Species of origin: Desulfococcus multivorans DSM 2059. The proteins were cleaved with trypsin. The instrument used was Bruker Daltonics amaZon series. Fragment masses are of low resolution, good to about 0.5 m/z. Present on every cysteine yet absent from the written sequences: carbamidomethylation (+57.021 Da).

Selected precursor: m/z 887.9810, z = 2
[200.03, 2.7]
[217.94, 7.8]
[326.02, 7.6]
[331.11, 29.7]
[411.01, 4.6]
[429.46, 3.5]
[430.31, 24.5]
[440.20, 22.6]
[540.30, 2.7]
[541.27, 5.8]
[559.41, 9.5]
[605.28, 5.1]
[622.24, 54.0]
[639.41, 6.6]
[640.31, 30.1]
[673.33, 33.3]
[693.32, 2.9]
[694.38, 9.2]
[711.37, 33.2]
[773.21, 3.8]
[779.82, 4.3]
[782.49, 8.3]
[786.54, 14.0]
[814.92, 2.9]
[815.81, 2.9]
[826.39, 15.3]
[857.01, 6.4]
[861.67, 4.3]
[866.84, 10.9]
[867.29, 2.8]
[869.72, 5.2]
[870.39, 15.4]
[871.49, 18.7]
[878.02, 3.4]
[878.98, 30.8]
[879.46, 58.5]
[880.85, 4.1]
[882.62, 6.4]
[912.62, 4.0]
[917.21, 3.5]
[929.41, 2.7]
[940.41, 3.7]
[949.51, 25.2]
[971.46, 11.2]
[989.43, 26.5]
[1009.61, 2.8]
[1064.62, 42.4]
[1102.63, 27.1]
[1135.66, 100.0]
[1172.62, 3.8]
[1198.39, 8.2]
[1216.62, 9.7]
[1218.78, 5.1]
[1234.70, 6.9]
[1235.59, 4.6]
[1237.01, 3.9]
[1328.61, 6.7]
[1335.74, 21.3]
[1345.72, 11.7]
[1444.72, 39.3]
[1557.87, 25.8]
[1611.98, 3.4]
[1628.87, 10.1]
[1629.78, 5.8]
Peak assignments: y(3) (331.11), y(4) (430.31), b(4) (440.20), b(5) (541.27), y(5) (559.41), b(6)-H2O (622.24), b(6) (640.31), y(6) (673.33), b(7)-H2O (693.32), b(7)-NH3 (694.38), b(7) (711.37), y(14)²⁺ (782.49), y(7) (786.54), b(8) (826.39), precursor-H2O²⁺ (878.98), y(8) (949.51), b(9)-H2O (971.46), b(9) (989.43), y(9) (1064.62), b(10) (1102.63), y(10) (1135.66), b(11) (1216.62), y(11) (1234.70), y(11)+i (1235.59), b(12)-NH3 (1328.61), y(12) (1335.74), b(12) (1345.72), b(13) (1444.72), b(14) (1557.87), b(15) (1628.87), b(15)+i (1629.78)
Best candidate: NPEVTVADYLNEVIAK - probable or PNEVTVADYLNEVIAK - outside chance
Modifications: none; Chemical formula: C79H127N19O27; Calculated mass: 1773.9149 Da; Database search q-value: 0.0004; Source protein: Elongation factor Ts (tsf, S7TX90); Residues: 166-181; Species: Desulfococcus multivorans; Precursor neutral mass: 1773.947 Da